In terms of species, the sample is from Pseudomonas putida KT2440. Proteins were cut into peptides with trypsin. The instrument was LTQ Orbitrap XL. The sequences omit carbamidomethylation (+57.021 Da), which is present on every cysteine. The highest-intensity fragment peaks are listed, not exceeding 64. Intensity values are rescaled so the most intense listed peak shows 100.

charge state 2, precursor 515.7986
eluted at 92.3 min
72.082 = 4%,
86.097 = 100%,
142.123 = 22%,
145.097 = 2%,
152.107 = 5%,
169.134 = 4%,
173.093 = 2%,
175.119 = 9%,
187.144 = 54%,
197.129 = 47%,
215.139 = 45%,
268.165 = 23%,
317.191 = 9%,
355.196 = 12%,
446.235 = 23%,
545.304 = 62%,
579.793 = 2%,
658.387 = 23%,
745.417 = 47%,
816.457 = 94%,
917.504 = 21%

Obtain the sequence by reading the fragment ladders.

The precursor m/z of 515.7986 at charge 2+ translates to a neutral mass of 1029.583 Da.

y series, C-terminal end first, starting from the mass of water plus a proton (19.018):
y1 175.119: +156.101 = R
y3 317.191: +142.072 = tentatively A + A
y4 446.235: +129.044 = E
y5 545.304: +99.069 = V
y6 658.387: +113.083 = L/I
y7 745.417: +87.030 = S
y8 816.457: +71.040 = A
y9 917.504: +101.047 = T
Gap from the last y ion to MH+: 113.09 = L/I

The steps fix LTASLVE{142.072}R, where a mass stands for residues that they leave open. Each L may be isoleucine.

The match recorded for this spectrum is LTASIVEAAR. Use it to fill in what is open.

142.072 = AA (calculated 142.074)
Total: 1029.582 Da calculated, 1029.583 Da from the precursor.

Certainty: near certain, 99%
Peak identities:
  72.082 immonium V
  86.097 immonium L/I
  145.097 int TA-CO
  173.093 int TA
  175.119 y1
  187.144 a2
  197.129 b2-H2O
  215.139 b2
  268.165 b3-H2O
  317.191 y3
  355.196 b4-H2O
  446.235 y4
  545.304 y5
  658.387 y6
  745.417 y7
  816.457 y8
  917.504 y9